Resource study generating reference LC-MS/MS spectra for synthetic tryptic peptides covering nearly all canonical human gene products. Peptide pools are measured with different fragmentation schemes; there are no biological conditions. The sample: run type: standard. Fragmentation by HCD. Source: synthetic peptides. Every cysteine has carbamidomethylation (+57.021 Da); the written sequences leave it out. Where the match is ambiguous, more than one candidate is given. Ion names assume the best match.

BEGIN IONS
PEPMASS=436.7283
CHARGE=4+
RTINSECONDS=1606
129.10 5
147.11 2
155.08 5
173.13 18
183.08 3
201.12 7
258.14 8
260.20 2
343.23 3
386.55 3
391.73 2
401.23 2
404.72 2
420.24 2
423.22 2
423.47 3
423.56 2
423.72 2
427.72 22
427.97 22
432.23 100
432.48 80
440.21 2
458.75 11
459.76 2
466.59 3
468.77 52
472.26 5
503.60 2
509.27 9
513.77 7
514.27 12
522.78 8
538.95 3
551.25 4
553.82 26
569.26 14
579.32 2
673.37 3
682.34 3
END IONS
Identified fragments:
y1 +K	147.11
y2 +L	260.20
y5 +FEH	673.37
y6^2 +K	401.23
y7^2 +D	458.75
y8^2 +Q	522.78
y9^2 +L	579.32
y9^3	386.55
y11^3 +KE	472.26
y13^3 +AE	538.95
y1-H2O	129.10
y4-NH3	509.27
y8-H2O^2	513.77
y8-NH3^2	514.27
b2-H2O	183.08
b4-H2O	440.21
b5-H2O	569.26
b6-H2O	682.34
precursor-H2O^4	432.23
precursor-NH3^4	432.48
internal EK	258.14
Leading candidate: EAEKELQDKFEHLK - 0.99
Modified residues: none
Monoisotopic mass: 1742.8839 Da
Order not shown by the fragments: A2-E3, K4-E5, F10-H12